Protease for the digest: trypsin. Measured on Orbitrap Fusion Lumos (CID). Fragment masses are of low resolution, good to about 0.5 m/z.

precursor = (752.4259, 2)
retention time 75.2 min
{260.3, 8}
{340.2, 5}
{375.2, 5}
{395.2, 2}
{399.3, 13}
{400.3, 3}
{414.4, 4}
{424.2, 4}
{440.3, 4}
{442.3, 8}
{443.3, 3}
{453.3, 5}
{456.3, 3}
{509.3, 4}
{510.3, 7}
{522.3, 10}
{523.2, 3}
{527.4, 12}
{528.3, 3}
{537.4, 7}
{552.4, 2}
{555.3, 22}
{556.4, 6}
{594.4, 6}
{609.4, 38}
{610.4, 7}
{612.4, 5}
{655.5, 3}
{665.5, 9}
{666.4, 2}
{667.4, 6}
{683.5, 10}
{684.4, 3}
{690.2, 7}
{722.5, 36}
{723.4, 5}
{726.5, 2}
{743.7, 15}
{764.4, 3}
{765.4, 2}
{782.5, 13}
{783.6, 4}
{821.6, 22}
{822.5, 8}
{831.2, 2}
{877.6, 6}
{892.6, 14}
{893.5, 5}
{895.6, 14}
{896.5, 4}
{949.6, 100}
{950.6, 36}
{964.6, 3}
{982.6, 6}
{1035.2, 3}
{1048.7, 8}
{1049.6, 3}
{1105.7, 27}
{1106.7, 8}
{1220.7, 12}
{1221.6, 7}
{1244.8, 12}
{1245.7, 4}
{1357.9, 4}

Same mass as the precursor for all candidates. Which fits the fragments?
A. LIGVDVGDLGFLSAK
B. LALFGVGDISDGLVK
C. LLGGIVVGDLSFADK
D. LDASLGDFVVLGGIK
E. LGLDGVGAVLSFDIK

E
Matched ions (b and y): 3 for A, 2 for B, 3 for C, 3 for D and 22 for E.

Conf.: 99%
Labelled peaks: 260.3: y2+ +IK | 375.2: y3+ +D | 522.3: y4+ +F | 609.4: y5+ +S | 722.5: y6+ +L | 821.6: y7+ +V | 892.6: y8+ +A | 949.6: y9+ +G | 1048.7: y10+ +V | 1105.7: y11+ +G | 1220.7: y12+ +D | 399.3: b4+ | 456.3: b5+ +G | 555.3: b6+ +V | 612.4: b7+ +G | 683.5: b8+ +A | 782.5: b9+ +V | 895.6: b10+ +L | 982.6: b11+ +S | 1244.8: b13+ +FD | 1357.9: b14+ +I | 537.4: b6-H2O+ | 594.4: b7-H2O+ | 665.5: b8-H2O+ | 764.4: b9-H2O+ | 877.6: b10-H2O+ | 964.6: b11-H2O+ | 527.4: a6+ | 655.5: a8+ | 743.7: parent-H2O++ | 400.3: b4+ 13C | 523.2: y4+ 13C | 556.4: b6+ 13C | 610.4: y5+ 13C | 666.4: b8-H2O+ 13C | 684.4: b8+ 13C | 723.4: y6+ 13C | 783.6: b9+ 13C | 822.5: y7+ 13C | 893.5: y8+ 13C | 896.5: b10+ 13C | 950.6: y9+ 13C | 1049.6: y10+ 13C | 1106.7: y11+ 13C | 1221.6: y12+ 13C | 1245.7: b13+ 13C